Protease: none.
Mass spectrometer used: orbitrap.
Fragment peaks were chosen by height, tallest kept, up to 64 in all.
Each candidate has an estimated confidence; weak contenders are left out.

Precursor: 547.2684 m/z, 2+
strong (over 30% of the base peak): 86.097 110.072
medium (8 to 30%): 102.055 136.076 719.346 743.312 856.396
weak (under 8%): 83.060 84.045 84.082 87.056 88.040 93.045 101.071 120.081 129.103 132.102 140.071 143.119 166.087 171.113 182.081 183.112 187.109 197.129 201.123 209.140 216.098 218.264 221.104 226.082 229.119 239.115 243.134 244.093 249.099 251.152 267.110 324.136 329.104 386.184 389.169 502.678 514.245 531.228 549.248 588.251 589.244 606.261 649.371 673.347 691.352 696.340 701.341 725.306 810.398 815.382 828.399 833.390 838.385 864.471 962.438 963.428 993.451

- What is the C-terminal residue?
  The residue is leucine or isoleucine (L/I).

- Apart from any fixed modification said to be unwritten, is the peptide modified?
  No modifications to list.

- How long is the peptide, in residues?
  10 residues long.

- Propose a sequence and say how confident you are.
    EHGPQGLNEL (0.99)

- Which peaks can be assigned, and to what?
  132.102 -> y1 +L; 673.347 -> y6; 267.110 -> b2 +EH; 324.136 -> b3 +G; 549.248 -> b5 +PQ; 606.261 -> b6 +G; 719.346 -> b7 +L; 833.390 -> b8 +N; 962.438 -> b9 +E; 243.134 -> y2-H2O; 810.398 -> y8-NH3; 249.099 -> b2-H2O; 531.228 -> b5-H2O; 588.251 -> b6-H2O; 589.244 -> b6-NH3; 701.341 -> b7-H2O; 815.382 -> b8-H2O; 102.055 -> a1; 239.115 -> a2; 691.352 -> a7; 143.119 -> internal-GL-CO; 171.113 -> internal-GL; 216.098 -> internal-NE-CO; 226.082 -> internal-NE-H2O; 244.093 -> internal-NE; 84.045 -> imm. E-H2O; 86.097 -> imm. L/I; 87.056 -> imm. N; 101.071 -> imm. Q; 110.072 -> imm. H

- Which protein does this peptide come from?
  Cohesin subunit SA-3 (STAG3, Q9UJ98), residues 942 to 951.

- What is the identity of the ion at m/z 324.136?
  m/z 324.136 corresponds to b3, i.e. the first 3 residues (EHG), charge 1+.